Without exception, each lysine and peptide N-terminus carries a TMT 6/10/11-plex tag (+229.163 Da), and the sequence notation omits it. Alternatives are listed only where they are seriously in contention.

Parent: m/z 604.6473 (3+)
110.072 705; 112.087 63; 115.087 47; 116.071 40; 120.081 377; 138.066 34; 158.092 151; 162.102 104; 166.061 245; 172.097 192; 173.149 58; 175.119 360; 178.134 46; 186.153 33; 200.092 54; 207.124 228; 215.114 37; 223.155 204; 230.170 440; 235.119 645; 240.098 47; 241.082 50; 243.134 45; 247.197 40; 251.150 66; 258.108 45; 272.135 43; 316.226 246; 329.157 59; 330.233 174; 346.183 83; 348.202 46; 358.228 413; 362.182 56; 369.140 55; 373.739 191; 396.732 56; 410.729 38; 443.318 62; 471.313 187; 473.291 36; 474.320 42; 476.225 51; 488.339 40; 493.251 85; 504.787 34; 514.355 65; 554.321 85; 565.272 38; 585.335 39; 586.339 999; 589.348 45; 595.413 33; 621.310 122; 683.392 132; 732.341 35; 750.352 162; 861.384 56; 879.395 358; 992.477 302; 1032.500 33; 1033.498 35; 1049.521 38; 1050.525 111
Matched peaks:
175.119  y_1 +R
346.183  y_4 +GGG
493.251  y_5 +F
621.310  y_6 +Q
750.352  y_7 +E
879.395  y_8 +E
992.477  y_9 +I
565.272  y_10^2 +H
358.228  b_1 +Q
471.313  b_2 +L
586.339  b_3 +D
683.392  b_4 +P
410.729  b_5^2 +H
158.092  y_1-NH3
215.114  y_2-NH3
272.135  y_3-NH3
329.157  y_4-NH3
476.225  y_5-NH3
732.341  y_7-H2O
861.384  y_8-H2O
330.233  a_1
443.318  a_2
207.124  internal PH-CO
223.155  internal HI-CO
235.119  internal PH
240.098  internal EQ-H2O
243.134  internal IE
251.150  internal HI
258.108  internal EQ
348.202  internal PHI
110.072  immonium H
112.087  immonium R-NH3
120.081  immonium F
230.170  whole tag
Ranking:
* QLDPHIEEQFGGGR, probability 99%
Precursor mass error: +2.0 ppm | Bonds covered: 11 of 13 | Taxon: Pisum sativum | Precursor neutral mass: 1810.920 Da | Stretches of unproven order: none

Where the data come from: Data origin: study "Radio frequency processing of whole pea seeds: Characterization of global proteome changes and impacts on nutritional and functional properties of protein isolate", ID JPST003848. The sample was obtained from Lathyrus oleraceus subsp. oleraceus. Proteolysis: trypsin. Spectra were recorded on Q Exactive using HCD fragmentation.